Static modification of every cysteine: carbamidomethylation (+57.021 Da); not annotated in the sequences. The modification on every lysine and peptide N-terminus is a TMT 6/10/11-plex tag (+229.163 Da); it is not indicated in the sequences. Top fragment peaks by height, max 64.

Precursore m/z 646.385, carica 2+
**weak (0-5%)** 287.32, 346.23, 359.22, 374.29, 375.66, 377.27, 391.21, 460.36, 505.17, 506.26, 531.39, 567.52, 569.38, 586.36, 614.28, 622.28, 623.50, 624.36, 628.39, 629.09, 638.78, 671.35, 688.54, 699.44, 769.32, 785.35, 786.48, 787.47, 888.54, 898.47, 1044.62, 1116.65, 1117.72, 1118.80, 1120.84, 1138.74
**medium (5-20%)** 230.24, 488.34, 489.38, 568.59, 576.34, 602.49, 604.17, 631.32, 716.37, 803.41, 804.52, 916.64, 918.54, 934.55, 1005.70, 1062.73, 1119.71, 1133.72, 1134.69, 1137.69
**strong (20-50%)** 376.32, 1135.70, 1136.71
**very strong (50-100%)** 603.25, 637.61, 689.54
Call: GSNDLSLK, 99%
Modified residues: only the fixed ones | Elemental formula: C50[13C]8H100N12[15N]2O18 | Calculated mass: 1290.7549 Da | Share of listed intensity explained: 61% | Bond coverage: 7 of 7 | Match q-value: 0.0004 | Protein: Arp2/3 complex 34 kDa subunit (PAPYR_7674, A0ABQ8UEU1) | Residues: 49-56 | Observed mass: 1290.755 Da
Fragment annotation:
b1	287.32
a2	346.23
b2	374.29
y1	376.32
y1 isotope	377.27
b3	488.34
y2	489.38
y3	576.34
b4	603.25
b4 isotope	604.17
parent-H2O^2+	637.61
y4	689.54
b5	716.37
b6-H2O	785.35
b6	803.41
a7	888.54
b7-H2O	898.47
b7	916.64
y6	918.54
y7	1005.70

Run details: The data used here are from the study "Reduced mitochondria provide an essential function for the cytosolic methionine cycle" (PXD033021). Taxonomy: Paratrimastix pyriformis. Sample conditions: material: cells; tmt channels: differential centrifugation subcellular fractions (LOPIT). The digesting enzyme was trypsin. Fragmentation by CID; spectra measured on Orbitrap Fusion. Fragment m/z values are accurate only to about 0.5.